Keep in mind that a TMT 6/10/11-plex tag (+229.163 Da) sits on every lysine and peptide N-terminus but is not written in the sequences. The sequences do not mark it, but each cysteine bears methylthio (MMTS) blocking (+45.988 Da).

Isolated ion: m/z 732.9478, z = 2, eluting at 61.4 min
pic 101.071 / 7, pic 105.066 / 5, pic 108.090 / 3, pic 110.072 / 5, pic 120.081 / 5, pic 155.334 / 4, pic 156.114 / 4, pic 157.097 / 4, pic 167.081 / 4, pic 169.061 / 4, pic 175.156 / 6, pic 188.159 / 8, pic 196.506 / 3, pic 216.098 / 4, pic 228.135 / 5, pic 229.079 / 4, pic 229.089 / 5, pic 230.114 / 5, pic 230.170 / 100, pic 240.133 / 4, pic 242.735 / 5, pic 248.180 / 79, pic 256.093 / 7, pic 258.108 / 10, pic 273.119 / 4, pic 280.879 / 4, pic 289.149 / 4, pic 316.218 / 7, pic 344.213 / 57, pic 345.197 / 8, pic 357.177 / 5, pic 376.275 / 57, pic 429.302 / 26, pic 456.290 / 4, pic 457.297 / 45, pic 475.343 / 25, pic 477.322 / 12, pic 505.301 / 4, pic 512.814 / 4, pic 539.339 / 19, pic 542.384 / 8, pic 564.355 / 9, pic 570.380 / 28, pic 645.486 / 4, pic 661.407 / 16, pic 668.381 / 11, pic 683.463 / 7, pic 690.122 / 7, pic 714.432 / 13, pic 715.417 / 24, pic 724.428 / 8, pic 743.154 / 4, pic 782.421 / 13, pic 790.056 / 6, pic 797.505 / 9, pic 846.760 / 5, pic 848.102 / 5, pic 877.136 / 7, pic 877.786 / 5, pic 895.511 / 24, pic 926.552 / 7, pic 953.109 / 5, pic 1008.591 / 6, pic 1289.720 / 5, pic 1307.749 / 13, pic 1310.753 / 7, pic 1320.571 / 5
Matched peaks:
- 376.275: y1
- 539.339: y2
- 668.381: y3
- 782.421: y4
- 895.511: y5
- 1008.591: y6
- 344.213: b1
- 457.297: b2
- 570.380: b3
- 683.463: b4
- 797.505: b5
- 926.552: b6
- 316.218: a1
- 429.302: a2
- 542.384: a3
- 724.428: p-17^2
- 357.177: internal LNE
- 230.170: intact tag
First choice: NIILNEYK
Certainty: 99%
Alternatives: -
Monoisotopic mass: 1463.8754 Da
Matched intensity: 52%
Cleavages seen: 7 of 7
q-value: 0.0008
Source protein: Polyribonucleotide nucleotidyltransferase 1, mitochondrial (PNPT1, G1SRY1)
Organism: Oryctolagus cuniculus
Neutral mass: 1463.881 Da
Residues whose order the peaks leave open: none

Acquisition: The material is from Oryctolagus cuniculus. Recorded for this sample: strain: New Zealand White; material: left ventricular myocardium; tmt channels: daunorubicin-treated and saline control, 3 animals each. Protease: trypsin. Instrument = Q Exactive; fragmentation = HCD.